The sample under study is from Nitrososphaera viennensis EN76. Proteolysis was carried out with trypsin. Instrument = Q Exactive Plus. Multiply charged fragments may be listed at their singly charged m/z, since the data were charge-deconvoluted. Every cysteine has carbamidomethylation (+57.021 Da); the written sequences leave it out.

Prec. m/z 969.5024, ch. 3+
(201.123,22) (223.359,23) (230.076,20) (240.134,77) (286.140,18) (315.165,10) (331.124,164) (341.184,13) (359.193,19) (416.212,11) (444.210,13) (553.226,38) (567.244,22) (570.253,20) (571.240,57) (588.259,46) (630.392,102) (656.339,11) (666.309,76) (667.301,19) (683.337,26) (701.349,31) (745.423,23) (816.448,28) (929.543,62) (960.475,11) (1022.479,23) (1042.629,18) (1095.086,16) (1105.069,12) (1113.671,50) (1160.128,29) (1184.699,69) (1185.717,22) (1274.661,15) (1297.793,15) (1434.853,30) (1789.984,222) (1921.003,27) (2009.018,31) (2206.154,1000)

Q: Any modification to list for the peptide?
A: No.

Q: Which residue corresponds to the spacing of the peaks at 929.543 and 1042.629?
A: Gap of 113.086 observed, consistent with residue mass 113.084 for leucine or isoleucine (L/I).

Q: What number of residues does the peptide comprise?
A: A total of 27 residues.

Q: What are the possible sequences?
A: GTVTNDIPTSMPEEHLAALLADKEVVR
Confidence in the match: 0.99

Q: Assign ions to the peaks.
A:
201.123 → internal-TV
230.076 → internal-ND
240.134 → b3-H2O
286.140 → internal-PTS
315.165 → internal-VTN
331.124 → internal-TND
341.184 → b4-H2O
359.193 → b4
416.212 → internal-TVTN
444.210 → internal-TNDI
570.253 → b6-H2O
571.240 → b6-NH3
588.259 → b6
630.392 → y5
683.337 → b7-H2O
701.349 → b7
745.423 → y6
816.448 → y7
929.543 → y8
1042.629 → y9
1095.086 → y20-NH3(2+)
1113.671 → y10
1160.128 → y21(2+)
1184.699 → y11
1274.661 → y23(2+)
1297.793 → y12
1434.853 → y13
1789.984 → y16
1921.003 → y17
2206.154 → y20

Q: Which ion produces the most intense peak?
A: What appears at m/z 2206.154 is y20, namely the last 20 residues (PTSMPEEHLAALLADKEVVR), charge 1+.

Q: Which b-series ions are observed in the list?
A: b4, b6 and b7.